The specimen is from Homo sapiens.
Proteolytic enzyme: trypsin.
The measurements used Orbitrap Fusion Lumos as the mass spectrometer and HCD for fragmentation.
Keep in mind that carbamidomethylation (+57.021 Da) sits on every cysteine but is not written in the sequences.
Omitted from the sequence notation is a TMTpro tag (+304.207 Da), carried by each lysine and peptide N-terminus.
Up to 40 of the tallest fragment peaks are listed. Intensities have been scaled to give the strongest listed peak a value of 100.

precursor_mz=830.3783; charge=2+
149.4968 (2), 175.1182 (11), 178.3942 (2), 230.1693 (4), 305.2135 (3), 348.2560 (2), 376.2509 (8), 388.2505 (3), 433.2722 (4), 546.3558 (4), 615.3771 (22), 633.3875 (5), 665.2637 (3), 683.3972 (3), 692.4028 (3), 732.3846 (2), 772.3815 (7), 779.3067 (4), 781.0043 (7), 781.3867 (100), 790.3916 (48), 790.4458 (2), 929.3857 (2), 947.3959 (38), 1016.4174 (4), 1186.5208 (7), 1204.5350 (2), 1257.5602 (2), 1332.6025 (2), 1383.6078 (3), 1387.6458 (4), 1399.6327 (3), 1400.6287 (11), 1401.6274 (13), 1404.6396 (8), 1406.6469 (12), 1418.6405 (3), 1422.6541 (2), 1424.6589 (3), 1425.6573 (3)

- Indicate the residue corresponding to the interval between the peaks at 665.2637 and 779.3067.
  Taking the difference yields 114.0430, in agreement with asparagine (N), residue mass 114.0429.

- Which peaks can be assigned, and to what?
  y1 +R (175.1182), y5 (665.2637), y6 +N (779.3067), y8 +PA (947.3959), b1 +A (376.2509), b2 +G (433.2722), b3 +L (546.3558), y8-H2O (929.3857), y9-H3PO4 (1016.4174), y11-H3PO4 (1186.5208), b4-H3PO4 (615.3771), b11-H3PO4 (1387.6458), a1 (348.2560), prec-H3PO4^2 (781.3867), whole tag (305.2135)

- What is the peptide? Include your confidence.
  1) AGLS(+79.97)PANCQSDR (99%)